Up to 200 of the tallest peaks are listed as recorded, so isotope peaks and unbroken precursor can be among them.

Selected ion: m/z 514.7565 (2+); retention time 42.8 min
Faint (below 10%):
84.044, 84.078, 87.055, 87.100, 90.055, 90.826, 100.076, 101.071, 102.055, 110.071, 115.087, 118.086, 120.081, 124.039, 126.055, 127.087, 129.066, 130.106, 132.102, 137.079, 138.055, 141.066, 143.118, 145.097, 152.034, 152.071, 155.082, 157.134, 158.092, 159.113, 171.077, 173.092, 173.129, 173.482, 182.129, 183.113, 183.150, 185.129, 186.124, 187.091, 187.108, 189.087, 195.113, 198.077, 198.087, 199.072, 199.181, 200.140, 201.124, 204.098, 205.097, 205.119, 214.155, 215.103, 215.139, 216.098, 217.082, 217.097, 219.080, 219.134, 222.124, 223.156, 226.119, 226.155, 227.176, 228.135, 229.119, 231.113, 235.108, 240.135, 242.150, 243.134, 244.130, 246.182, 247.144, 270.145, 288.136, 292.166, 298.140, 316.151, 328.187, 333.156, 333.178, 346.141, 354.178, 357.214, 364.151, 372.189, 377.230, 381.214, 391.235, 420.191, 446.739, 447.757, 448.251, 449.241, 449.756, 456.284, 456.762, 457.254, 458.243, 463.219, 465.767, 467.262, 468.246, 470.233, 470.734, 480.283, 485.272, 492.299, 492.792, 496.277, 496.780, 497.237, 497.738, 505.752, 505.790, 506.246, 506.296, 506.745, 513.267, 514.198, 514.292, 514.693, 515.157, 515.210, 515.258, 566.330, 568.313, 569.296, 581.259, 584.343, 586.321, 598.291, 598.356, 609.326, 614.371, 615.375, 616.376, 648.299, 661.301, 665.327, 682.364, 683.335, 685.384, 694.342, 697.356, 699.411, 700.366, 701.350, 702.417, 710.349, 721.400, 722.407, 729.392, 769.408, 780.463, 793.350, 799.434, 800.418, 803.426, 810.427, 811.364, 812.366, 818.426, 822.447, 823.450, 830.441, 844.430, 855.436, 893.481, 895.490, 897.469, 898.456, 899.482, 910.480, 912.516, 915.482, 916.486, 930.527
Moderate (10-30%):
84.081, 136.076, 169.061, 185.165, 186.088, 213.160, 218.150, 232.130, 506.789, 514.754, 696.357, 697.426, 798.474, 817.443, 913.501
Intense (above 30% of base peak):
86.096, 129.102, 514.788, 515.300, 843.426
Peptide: GQFSEVYKA
Chance of being right: 99%
Alternative assignments: none found
Modified residues: none
Calculated mass: 1027.4975 Da
Error: +1.0 ppm
Intensity explained: 28%
Cleavages seen: 7 of 8
Organism: Homo sapiens
Neutral mass: 1027.498 Da
Residues the ladder does not order: G1-Q2
Ion assignments: imm E-H2O = 84.044, imm K-NH3 = 84.081, y1 = 90.055, imm Q = 101.071, imm E = 102.055, imm F = 120.081, imm Y = 136.076, imm Y isotope = 137.079, a2 = 158.092, b2-NH3 = 169.061, b2 = 186.088, b2 isotope = 187.091, y2-H2O = 200.140, y2-NH3 = 201.124, y2 = 218.150, y4-NH3++ = 232.130, internal SEV-H2O = 298.140, internal SEV = 316.151, b3 = 333.156, internal FSE-H2O = 346.141, internal FSE = 364.151, y3 = 381.214, internal VYK = 391.235, b4 = 420.191, internal FSEV = 463.219, b8++ = 470.233, b8++ isotope = 470.734, y4 = 480.283, parent-H2O++ = 505.752, parent-NH3++ = 506.246, parent-NH3++ isotope = 506.745, parent++ = 514.754, y5 = 609.326, b6 = 648.299, y6 = 696.357, y6 isotope = 697.356, b7-H2O = 793.350, b7 = 811.364, b7 isotope = 812.366, y7 = 843.426, y7 isotope = 844.430

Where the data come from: The sample is from Homo sapiens. Sample details: run type: fraction series; strain: SK-N-MC expressing HLA-A*02:01; material: cells; health: Ewing sarcoma; treatment: interferon gamma; dose: 100 IU/mL; time: 24 h; extract: HLA class I peptides (bb7.2 immunoprecipitation); fraction: 4. The analysis was done without digesting the sample with a protease. These are HCD spectra acquired on Orbitrap Fusion.